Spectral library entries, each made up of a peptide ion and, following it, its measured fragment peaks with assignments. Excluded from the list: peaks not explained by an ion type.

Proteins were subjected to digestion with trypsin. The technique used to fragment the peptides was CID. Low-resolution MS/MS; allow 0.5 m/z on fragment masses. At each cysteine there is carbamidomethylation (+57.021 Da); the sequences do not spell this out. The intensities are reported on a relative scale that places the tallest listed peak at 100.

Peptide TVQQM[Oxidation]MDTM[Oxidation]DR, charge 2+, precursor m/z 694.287
537.97 25 y4
585.25 91 y9-H2O 2+
593.97 100 y9 2+
604.13 13 b5
644.22 9 y10 2+
653.08 39 y5
653.88 21 y5 isotope
685.13 33 precursor-H2O 2+
686.15 76 precursor-NH3 2+
735.10 9 b6
784.04 22 y6
850.20 9 b7
931.08 21 y7
1059.05 19 y8
Est. probability: 0.98

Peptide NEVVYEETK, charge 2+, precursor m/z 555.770
215.99 13 a2
225.98 16 b2-H2O
244.01 46 b2
343.00 87 b3
377.01 7 y3
442.00 40 b4
442.97 14 b4 isotope
506.09 15 y4
507.03 6 y4 isotope
546.98 87 precursor-H2O 2+
604.95 6 b5
669.04 76 y5
670.07 28 y5 isotope
768.12 100 y6
769.10 48 y6 isotope
867.19 90 y7
868.13 45 y7 isotope
Est. probability: 0.99

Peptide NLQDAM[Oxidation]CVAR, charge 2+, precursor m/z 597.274
246.05 9 y2
356.04 17 b3
483.68 57 y8 2+
505.13 21 y4
524.93 8 b5-NH3
540.12 25 y9 2+
587.79 100 precursor-H2O 2+
652.03 12 y5
722.89 11 y6
838.06 30 y7
839.11 14 y7 isotope
966.12 32 y8
967.03 21 y8 isotope
Est. probability: 0.99